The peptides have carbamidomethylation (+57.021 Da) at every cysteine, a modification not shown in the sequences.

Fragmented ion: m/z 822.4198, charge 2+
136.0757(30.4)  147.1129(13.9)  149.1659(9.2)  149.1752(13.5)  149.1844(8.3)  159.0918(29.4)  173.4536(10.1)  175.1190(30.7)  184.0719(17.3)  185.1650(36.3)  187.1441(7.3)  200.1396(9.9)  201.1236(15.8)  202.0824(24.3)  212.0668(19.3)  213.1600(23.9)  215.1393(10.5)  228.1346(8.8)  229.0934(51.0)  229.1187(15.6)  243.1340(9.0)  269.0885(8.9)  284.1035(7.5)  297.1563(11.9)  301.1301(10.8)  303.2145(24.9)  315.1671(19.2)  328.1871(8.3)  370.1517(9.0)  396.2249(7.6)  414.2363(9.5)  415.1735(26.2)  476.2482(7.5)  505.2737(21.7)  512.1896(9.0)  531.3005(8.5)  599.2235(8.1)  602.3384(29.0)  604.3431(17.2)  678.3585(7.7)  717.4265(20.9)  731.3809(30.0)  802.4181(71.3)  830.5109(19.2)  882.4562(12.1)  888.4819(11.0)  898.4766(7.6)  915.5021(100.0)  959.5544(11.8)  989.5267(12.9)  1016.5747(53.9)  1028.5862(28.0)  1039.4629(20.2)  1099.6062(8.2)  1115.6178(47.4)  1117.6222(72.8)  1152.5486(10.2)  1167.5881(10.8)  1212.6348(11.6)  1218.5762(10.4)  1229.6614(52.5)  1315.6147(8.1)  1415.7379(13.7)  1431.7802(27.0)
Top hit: NNWNSILAEANNKR
Reliability: 99%
Competing matches: none close
Calculated mass: 1642.8176 Da | Share of listed intensity explained: 53% | Backbone bonds with an ion: 11 of 13 | From protein: DNA polymerase III subunit gamma/tau (dnaX, D5RCU7) | Taxon: Fusobacterium nucleatum | Observed mass: 1642.825 Da | Residues the ladder does not order: none
Matched peaks:
* 175.1190 = y1
* 303.2145 = y2
* 531.3005 = y4
* 602.3384 = y5
* 731.3809 = y6
* 802.4181 = y7
* 915.5021 = y8
* 1028.5862 = y9
* 1115.6178 = y10
* 1229.6614 = y11
* 1415.7379 = y12
* 229.0934 = b2
* 415.1735 = b3
* 898.4766 = y8-NH3
* 1212.6348 = y11-NH3
* 212.0668 = b2-NH3
* 512.1896 = b4-NH3
* 599.2235 = b5-NH3
* 184.0719 = internal NS-H2O
* 201.1236 = internal SI
* 202.0824 = internal NS
* 297.1563 = internal NSI-H2O
* 301.1301 = internal NW
* 315.1671 = internal NSI
* 159.0918 = imm W
Further peaks fit a co-eluting peptide: LVSNLTGEILVSDRK, 2+, precursor 822.47. Ions: y1 147.1129, b2 213.1600, b4 414.2363, y4 505.2737, y5 604.3431, y6 717.4265, y7 830.5109, y8 959.5544, y9 1016.5747, y10 1117.6222, y13 1431.7802

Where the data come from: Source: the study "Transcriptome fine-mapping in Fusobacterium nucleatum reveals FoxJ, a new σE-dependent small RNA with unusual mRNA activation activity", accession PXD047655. Sample organism: Fusobacterium nucleatum subsp. nucleatum ATCC 23726. Gel band excision with in-gel trypsin digestion, or reduction/alkylation, acetone precipitation, Lys-C/trypsin digestion of total protein; nanoLC-MS/MS on Orbitrap Fusion ETD with EASY-nLC 1000; MaxQuant label-free quantification. Sample conditions: strain: ATCC 23726; material: cells; genome: NZ_CP028109.1. Proteins were cut into peptides with trypsin. The spectra come from Orbitrap Fusion, and fragmentation was by HCD.